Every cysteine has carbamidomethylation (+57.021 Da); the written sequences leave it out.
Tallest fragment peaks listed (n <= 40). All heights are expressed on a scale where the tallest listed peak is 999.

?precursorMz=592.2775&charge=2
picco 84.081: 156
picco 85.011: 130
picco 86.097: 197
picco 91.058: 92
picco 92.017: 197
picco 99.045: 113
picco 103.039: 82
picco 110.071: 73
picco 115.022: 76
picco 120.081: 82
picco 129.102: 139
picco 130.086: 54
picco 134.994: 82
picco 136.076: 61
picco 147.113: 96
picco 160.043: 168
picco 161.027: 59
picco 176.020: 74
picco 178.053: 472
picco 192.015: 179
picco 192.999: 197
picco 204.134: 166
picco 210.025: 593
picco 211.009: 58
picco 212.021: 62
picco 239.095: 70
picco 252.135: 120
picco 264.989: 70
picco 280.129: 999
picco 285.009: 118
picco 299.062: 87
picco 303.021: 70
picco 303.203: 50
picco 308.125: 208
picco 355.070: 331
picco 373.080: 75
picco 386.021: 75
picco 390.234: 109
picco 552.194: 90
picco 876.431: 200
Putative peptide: DAVEDLESVGK plus a sodium ion in place of a proton (+21.982 Da), site not determined, 90%
Species: Homo sapiens
Observed mass: 1182.540 Da
Peak labels:
| m/z | ion |
|---|---|
| 84.081 | imm K-NH3 |
| 86.097 | imm L/I |
| 129.102 | y1-H2O |
| 130.086 | y1-NH3 |
| 147.113 | y1 |
| 204.134 | y2 |
| 280.129 | a3 |
| 303.203 | y3 |
| 308.125 | b3 |
| 390.234 | y4 |
| 552.194 | b5 |
| 876.431 | y8 |

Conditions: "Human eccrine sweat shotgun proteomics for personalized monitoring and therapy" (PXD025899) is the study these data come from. Derived from Homo sapiens. Recorded for this sample: material: eccrine sweat; clinical group: healthy. enzyme=trypsin. Instrument used: Q Exactive Plus. Peaks come from MaxQuant's processed lists, in which most multiply charged fragments are given as 1+.